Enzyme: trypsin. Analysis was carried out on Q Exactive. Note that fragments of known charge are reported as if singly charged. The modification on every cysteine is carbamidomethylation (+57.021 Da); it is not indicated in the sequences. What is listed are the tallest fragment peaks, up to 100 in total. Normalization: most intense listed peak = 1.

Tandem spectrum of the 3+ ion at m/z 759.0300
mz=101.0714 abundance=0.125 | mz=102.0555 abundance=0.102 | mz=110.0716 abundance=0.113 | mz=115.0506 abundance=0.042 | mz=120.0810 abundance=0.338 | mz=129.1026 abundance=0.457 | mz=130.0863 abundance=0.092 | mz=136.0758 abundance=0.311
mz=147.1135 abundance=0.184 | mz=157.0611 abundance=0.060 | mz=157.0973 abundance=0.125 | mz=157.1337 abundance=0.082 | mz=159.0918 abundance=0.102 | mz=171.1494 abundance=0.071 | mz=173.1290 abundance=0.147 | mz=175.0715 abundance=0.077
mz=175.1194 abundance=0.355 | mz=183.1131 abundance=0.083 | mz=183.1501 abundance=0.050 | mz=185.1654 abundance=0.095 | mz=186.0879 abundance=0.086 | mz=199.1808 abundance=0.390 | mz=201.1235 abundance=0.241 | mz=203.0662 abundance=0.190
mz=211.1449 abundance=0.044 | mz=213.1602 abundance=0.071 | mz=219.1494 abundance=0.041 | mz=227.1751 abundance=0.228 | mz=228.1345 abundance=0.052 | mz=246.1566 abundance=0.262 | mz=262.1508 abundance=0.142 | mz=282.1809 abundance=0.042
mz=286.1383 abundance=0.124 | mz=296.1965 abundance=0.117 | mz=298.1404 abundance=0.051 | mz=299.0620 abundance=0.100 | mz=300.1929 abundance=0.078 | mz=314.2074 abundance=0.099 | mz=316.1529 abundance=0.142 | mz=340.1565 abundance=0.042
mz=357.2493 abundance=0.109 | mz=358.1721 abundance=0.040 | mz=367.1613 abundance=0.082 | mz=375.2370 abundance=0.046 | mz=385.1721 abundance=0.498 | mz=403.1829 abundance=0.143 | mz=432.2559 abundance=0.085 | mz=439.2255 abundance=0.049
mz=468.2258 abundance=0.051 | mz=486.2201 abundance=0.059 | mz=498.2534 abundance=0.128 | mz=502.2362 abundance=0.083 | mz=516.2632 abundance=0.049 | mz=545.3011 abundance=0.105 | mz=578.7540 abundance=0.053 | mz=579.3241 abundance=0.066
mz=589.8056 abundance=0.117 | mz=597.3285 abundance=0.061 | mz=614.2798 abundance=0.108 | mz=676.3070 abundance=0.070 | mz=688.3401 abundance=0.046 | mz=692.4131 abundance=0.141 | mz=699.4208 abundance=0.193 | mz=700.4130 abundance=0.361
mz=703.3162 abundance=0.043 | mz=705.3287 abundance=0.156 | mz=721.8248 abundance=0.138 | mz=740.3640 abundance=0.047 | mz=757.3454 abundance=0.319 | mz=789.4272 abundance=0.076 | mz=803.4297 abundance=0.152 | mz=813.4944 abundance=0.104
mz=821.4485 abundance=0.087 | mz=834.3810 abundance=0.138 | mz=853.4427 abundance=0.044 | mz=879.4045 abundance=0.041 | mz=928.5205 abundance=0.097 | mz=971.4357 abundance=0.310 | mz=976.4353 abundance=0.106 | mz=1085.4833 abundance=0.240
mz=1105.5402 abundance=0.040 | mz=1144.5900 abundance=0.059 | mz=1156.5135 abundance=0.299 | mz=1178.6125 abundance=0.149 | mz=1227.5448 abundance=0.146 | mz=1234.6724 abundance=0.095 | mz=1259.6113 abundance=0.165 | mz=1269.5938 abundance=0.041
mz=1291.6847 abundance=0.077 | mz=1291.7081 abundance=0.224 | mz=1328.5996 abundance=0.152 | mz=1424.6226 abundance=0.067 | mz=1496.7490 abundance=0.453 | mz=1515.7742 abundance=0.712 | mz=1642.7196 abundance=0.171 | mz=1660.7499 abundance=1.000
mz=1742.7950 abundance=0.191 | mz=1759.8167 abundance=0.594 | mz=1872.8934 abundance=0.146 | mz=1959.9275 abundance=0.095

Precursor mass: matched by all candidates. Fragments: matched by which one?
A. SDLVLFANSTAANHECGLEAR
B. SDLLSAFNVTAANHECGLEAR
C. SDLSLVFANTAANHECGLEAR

It's C: SDLSLVFANTAANHECGLEAR. Matched b and y fragment ions: 16 for A, 18 for B and 23 for C.

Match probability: 0.99
Matched peaks: 175.1194 y1; 246.1566 y2; 545.3011 y5; 705.3287 y6; 834.3810 y7; 971.4357 y8; 486.2201 y8(2+); 1085.4833 y9; 1156.5135 y10; 578.7540 y10(2+); 1227.5448 y11; 614.2798 y11(2+); 1328.5996 y12; 721.8248 y13(2+); 757.3454 y14(2+); 1660.7499 y15; 1759.8167 y16; 1872.8934 y17; 1959.9275 y18; 203.0662 b2; 316.1529 b3; 403.1829 b4; 516.2632 b5; 358.1721 y3-NH3; 1424.6226 y13-H2O; 1642.7196 y15-H2O; 1742.7950 y16-NH3; 298.1404 b3-H2O; 385.1721 b4-H2O; 498.2534 b5-H2O; 597.3285 b6-H2O; 175.0715 a2; 173.1290 internal LS-CO; 183.1131 internal LS-H2O; 185.1654 internal LV-CO; 186.0879 internal AN; 201.1235 internal LS; 213.1602 internal LV; 282.1809 internal SLV-H2O; 296.1965 internal LSL-H2O; 300.1929 internal SLV; 314.2074 internal LSL; 102.0555 immonium E; 110.0716 immonium H; 120.0810 immonium F